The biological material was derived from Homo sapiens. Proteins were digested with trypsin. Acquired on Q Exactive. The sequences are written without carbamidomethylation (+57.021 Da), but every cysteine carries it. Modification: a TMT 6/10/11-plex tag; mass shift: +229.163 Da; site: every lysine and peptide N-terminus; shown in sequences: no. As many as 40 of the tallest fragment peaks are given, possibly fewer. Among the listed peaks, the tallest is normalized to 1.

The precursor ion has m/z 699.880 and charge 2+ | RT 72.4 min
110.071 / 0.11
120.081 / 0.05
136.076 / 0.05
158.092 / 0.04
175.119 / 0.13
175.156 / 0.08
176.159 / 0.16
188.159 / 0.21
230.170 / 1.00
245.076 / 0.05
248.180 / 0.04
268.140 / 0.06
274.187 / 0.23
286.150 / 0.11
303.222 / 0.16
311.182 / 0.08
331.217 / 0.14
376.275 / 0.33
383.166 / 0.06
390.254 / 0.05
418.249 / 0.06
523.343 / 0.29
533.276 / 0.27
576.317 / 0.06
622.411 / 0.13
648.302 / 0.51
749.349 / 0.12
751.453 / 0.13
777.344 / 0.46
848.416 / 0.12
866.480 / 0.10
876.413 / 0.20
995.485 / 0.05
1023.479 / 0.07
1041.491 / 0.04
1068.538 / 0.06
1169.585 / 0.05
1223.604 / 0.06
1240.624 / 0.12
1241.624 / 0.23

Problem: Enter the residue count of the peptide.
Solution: A total of 8 residues.

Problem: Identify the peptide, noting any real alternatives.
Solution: TSDDEVFK (confidence 99%)

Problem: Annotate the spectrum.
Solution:
230.170,tag ion
648.302,b4
777.344,b5
376.275,y1
523.343,y2
533.276,b3
876.413,b6
303.222,a1
331.217,b1
622.411,y3
751.453,y4
749.349,a5
848.416,a6
866.480,y5
1023.479,b7
1068.538,y7
418.249,b2
245.076,int DE
120.081,immonium F
995.485,a7
390.254,a2